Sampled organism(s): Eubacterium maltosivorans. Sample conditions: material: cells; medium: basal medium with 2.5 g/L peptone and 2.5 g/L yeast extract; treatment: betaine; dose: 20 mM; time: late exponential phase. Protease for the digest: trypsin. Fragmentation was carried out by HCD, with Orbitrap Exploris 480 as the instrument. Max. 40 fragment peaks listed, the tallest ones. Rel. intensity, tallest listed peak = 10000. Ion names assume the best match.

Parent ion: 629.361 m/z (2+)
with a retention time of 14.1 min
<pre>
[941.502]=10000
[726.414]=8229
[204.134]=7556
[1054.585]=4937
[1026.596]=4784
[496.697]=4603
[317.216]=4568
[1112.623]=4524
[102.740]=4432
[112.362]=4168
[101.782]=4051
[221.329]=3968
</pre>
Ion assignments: 204.134 is y2, 317.216 is y3, 726.414 is b6, 941.502 is b9, 1054.585 is b10, 1026.596 is a10
Possible peptides: {"LREIVDSGAIGK": "90%"}
Calculated monoisotopic mass: 1256.7089 Da | Intensity explained: 61% | Backbone bonds with an ion: 3 of 11 | Protein: Gfo/Idh/MocA family oxidoreductase (CPZ25_003005, A0A4P9C6W1) | Measured neutral mass: 1256.707 Da | Order taken from the database: L1-D6, S7-A9, G11-K12